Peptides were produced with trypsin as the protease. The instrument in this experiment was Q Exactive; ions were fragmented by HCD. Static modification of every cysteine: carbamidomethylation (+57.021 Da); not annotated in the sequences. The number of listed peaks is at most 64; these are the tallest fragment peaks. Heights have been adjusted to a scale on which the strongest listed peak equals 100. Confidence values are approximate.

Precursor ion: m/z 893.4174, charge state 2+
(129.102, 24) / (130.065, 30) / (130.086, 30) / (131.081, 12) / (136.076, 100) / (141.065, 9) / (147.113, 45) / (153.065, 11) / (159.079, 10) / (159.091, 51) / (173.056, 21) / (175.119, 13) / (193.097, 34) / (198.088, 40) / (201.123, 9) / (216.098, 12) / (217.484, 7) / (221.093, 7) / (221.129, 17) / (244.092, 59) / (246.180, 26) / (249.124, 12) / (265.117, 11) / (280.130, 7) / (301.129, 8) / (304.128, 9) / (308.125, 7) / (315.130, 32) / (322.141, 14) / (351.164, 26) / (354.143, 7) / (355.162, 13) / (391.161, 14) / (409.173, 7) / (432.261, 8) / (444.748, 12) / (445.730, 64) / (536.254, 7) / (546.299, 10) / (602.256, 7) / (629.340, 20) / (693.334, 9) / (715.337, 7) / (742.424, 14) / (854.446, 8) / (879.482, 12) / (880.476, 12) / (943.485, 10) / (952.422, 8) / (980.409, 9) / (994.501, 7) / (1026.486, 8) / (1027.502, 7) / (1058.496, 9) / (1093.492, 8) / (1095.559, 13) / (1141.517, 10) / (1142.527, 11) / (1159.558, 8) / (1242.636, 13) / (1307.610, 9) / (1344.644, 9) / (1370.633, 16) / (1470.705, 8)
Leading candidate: ASGYTFTDHIM[Oxidation]NWVK 0.99
Mods: oxidation on M11
Theoretical neutral mass: 1784.8192 Da
Mass error: +0.6 ppm
Intensity explained: 50%
Bonds covered: 11 of 14
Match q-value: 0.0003
What each peak is:
(129.102, 24) [y1-H2O] / (130.065, 30) [n/a] / (130.086, 30) [y1-NH3] / (131.081, 12) [a2] / (136.076, 100) [Y immonium] / (141.065, 9) [b2-H2O] / (147.113, 45) [y1] / (153.065, 11) [n/a] / (159.079, 10) [b2] / (159.091, 51) [W immonium] / (173.056, 21) [n/a] / (175.119, 13) [n/a] / (193.097, 34) [n/a] / (198.088, 40) [b3-H2O] / (201.123, 9) [n/a] / (216.098, 12) [b3] / (217.484, 7) [n/a] / (221.093, 7) [n/a] / (221.129, 17) [n/a] / (244.092, 59) [n/a] / (246.180, 26) [y2] / (249.124, 12) [n/a] / (265.117, 11) [n/a] / (280.130, 7) [n/a] / (301.129, 8) [n/a] / (304.128, 9) [int GYT-H2O] / (308.125, 7) [int SGY] / (315.130, 32) [n/a] / (322.141, 14) [int GYT] / (351.164, 26) [n/a] / (354.143, 7) [int TDH] / (355.162, 13) [n/a] / (391.161, 14) [n/a] / (409.173, 7) [int SGYT] / (432.261, 8) [y3] / (444.748, 12) [n/a] / (445.730, 64) [n/a] / (536.254, 7) [n/a] / (546.299, 10) [y4] / (602.256, 7) [n/a] / (629.340, 20) [y5-CH4SO] / (693.334, 9) [y5] / (715.337, 7) [n/a] / (742.424, 14) [y6-CH4SO] / (854.446, 8) [n/a] / (879.482, 12) [y7-CH4SO] / (880.476, 12) [n/a] / (943.485, 10) [y7] / (952.422, 8) [n/a] / (980.409, 9) [b9] / (994.501, 7) [n/a] / (1026.486, 8) [n/a] / (1027.502, 7) [n/a] / (1058.496, 9) [y8] / (1093.492, 8) [b10] / (1095.559, 13) [y9-CH4SO] / (1141.517, 10) [n/a] / (1142.527, 11) [y9-NH3] / (1159.558, 8) [y9] / (1242.636, 13) [n/a] / (1307.610, 9) [n/a] / (1344.644, 9) [n/a] / (1370.633, 16) [n/a] / (1470.705, 8) [n/a]